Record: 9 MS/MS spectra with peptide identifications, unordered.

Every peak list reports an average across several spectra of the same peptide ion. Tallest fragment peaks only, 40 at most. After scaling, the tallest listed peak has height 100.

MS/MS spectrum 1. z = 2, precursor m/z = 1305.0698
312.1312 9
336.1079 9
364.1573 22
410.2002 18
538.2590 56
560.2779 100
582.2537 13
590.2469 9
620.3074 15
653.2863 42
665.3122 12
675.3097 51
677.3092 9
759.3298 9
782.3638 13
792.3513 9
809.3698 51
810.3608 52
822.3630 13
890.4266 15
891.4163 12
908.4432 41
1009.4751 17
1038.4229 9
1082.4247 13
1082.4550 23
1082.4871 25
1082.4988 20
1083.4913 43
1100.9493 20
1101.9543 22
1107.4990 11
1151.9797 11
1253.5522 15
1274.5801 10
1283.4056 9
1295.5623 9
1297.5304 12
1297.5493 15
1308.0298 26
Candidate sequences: {"YFVQNGVVTDEC[Carbamidomethyl]DPYFDPVGC[Carbamidomethyl]K": "90%"}
PTMs: carbamidomethylation on C12 and carbamidomethylation on C21
Ions assigned: 364.1573 -> y3, 410.2002 -> b3, 538.2590 -> b4, 560.2779 -> y5, 675.3097 -> y6, 822.3630 -> y7, 890.4266 -> b8-NH3, 891.4163 -> b8-NH3 13C, 1082.4988 -> y9

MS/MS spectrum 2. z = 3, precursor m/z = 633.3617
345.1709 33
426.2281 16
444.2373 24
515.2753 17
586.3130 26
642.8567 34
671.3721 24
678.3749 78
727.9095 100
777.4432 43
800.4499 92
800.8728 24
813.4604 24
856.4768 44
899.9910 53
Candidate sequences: {"VSSAVVAIENKPGGILTSR": "90%"}
PTMs: none
Ions assigned: 345.1709 -> b4, 426.2281 -> b5-H2O, 444.2373 -> b5, 586.3130 -> y11++, 642.8567 -> y12++, 678.3749 -> y13++, 727.9095 -> y14++, 777.4432 -> y15++, 800.4499 -> y8, 899.9910 -> y18++

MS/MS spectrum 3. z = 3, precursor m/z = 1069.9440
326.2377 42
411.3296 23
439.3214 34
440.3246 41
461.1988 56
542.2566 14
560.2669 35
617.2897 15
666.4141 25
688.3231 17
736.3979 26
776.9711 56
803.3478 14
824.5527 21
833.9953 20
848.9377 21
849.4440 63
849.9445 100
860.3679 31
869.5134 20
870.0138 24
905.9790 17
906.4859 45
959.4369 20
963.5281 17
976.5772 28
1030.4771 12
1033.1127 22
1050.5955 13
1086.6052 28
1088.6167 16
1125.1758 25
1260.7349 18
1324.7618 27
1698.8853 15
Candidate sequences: {"VTMEVGADGVALITIANPPVNALHPIIIAGLK": "90%"}
PTMs: none
Ions assigned: 461.1988 -> b4, 542.2566 -> b5-H2O, 560.2669 -> b5, 617.2897 -> b6, 688.3231 -> b7, 776.9711 -> y15++, 803.3478 -> b8, 824.5527 -> y8, 833.9953 -> y16++, 860.3679 -> b9, 869.5134 -> y17++, 870.0138 -> y17++ 13C, 959.4369 -> b10, 976.5772 -> y19++, 1030.4771 -> b11, 1033.1127 -> y20++, 1125.1758 -> y22++, 1260.7349 -> y25++, 1324.7618 -> y27++

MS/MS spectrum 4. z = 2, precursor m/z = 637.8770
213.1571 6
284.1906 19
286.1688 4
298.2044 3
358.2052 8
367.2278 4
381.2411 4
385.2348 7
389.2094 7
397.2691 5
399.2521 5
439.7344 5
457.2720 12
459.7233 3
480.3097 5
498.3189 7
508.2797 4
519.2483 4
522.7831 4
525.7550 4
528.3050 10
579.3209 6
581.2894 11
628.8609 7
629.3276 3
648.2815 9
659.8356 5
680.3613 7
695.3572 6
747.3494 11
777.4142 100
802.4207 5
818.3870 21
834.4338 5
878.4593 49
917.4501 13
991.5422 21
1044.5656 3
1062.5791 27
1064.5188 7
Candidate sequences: {"VLALTPTASFVR": "99%"}
PTMs: none
Ions assigned: 213.1571 -> b2, 284.1906 -> b3, 286.1688 -> ALT internal, 298.2044 -> LAL internal, 389.2094 -> y7++, 397.2691 -> b4, 399.2521 -> LALT internal, 439.7344 -> y8++, 480.3097 -> b5-H2O, 498.3189 -> b5, 508.2797 -> y4, 522.7831 -> y10-H2O++, 579.3209 -> y5, 628.8609 -> parent-H2O++, 680.3613 -> y6, 777.4142 -> y7, 878.4593 -> y8, 991.5422 -> y9, 1044.5656 -> y10-H2O, 1062.5791 -> y10

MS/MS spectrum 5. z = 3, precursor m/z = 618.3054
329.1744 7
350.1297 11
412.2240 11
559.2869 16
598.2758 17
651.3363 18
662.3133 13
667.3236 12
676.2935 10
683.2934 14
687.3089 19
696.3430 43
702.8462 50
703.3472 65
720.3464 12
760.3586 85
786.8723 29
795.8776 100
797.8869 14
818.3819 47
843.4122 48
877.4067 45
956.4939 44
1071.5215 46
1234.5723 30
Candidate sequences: {"VYADGIYDLFHFGHAK": "99%"}
PTMs: none
Ions assigned: 350.1297 -> YAD internal, 412.2240 -> y4, 559.2869 -> y5, 696.3430 -> y6, 702.8462 -> y12++, 703.3472 -> y12++ 13C, 760.3586 -> y13++, 786.8723 -> y14-H2O++, 795.8776 -> y14++, 843.4122 -> y7, 877.4067 -> y15++, 956.4939 -> y8, 1071.5215 -> y9, 1234.5723 -> y10

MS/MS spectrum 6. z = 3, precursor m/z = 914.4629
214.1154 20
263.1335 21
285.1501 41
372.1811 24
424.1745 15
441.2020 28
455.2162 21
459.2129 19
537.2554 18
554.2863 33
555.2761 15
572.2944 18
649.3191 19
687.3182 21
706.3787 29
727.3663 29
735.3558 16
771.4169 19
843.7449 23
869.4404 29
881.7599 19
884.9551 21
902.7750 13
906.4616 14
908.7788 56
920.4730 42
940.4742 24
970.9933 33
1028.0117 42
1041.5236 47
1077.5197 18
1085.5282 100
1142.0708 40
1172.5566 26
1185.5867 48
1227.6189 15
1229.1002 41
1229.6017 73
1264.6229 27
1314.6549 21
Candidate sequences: {"VNASSIDNTADAALLIADHSLFSGNPK": "90%"}
PTMs: none
Ions assigned: 214.1154 -> b2, 285.1501 -> b3, 372.1811 -> b4, 441.2020 -> b5-H2O, 459.2129 -> b5, 554.2863 -> b6-H2O, 555.2761 -> b6-NH3, 572.2944 -> b6, 649.3191 -> y6, 687.3182 -> b7, 884.9551 -> y17++, 908.7788 -> parent-NH3+++, 920.4730 -> y18++, 970.9933 -> y19++, 1028.0117 -> y20++, 1085.5282 -> y21++, 1142.0708 -> y22++, 1172.5566 -> y11, 1185.5867 -> y23++, 1229.1002 -> y24++, 1229.6017 -> y24++ 13C, 1264.6229 -> y25++

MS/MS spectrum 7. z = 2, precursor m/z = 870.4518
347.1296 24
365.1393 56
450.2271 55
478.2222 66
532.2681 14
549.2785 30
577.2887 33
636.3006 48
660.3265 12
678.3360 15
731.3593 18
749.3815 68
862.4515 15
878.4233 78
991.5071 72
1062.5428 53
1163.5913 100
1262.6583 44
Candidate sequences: {"YSNIVTALELSNYPR": "99%"}
PTMs: none
Ions assigned: 347.1296 -> b3-H2O, 365.1393 -> b3, 450.2271 -> a4, 478.2222 -> b4, 577.2887 -> b5, 636.3006 -> y5, 660.3265 -> b6-H2O, 678.3360 -> b6, 731.3593 -> b7-H2O, 749.3815 -> b7, 862.4515 -> b8, 878.4233 -> y7, 991.5071 -> b9, 1062.5428 -> y9, 1163.5913 -> y10, 1262.6583 -> y11

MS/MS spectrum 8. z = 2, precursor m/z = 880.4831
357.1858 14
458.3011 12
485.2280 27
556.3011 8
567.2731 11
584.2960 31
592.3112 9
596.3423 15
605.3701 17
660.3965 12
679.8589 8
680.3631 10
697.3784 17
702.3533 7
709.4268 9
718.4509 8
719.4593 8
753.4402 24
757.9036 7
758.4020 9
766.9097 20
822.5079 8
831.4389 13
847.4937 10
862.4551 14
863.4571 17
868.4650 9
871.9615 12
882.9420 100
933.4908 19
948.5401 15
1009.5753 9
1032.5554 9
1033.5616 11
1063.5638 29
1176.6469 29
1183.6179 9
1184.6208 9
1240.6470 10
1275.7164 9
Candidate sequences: {"VQQEVIDTELFGLLR": "99%"}
PTMs: none
Ions assigned: 458.3011 -> y4, 485.2280 -> b4, 556.3011 -> a5, 567.2731 -> b5-NH3, 584.2960 -> b5, 605.3701 -> y5, 697.3784 -> b6, 718.4509 -> y6, 757.9036 -> y13-H2O++, 758.4020 -> y13-NH3++, 766.9097 -> y13++, 847.4937 -> y7, 871.9615 -> parent-NH3++, 948.5401 -> y8, 1063.5638 -> y9, 1176.6469 -> y10, 1275.7164 -> y11

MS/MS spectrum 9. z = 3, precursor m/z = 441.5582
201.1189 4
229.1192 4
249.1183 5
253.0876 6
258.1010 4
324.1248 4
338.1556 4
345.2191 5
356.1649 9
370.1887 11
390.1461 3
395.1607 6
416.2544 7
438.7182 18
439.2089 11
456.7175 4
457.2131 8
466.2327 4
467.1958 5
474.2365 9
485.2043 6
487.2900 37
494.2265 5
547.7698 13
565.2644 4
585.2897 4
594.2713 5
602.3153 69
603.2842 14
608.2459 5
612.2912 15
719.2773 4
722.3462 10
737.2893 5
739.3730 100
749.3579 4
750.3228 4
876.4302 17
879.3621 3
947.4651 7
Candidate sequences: {"VEFAHHDAAVAR": "99%"}
PTMs: none
Ions assigned: 201.1189 -> a2, 253.0876 -> HD internal, 258.1010 -> DAA internal, 324.1248 -> HDA internal, 345.2191 -> y3, 356.1649 -> FAH internal, 370.1887 -> y7++, 390.1461 -> HHD internal, 395.1607 -> HDAA internal, 416.2544 -> y4, 438.7182 -> y8++, 474.2365 -> y9++, 485.2043 -> EFAH internal, 487.2900 -> y5, 547.7698 -> y10++, 585.2897 -> y6-NH3, 602.3153 -> y6, 603.2842 -> y11-H2O++, 612.2912 -> y11++, 722.3462 -> y7-NH3, 739.3730 -> y7, 876.4302 -> y8, 947.4651 -> y9

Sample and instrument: Sample from Zea mays. These are CID spectra.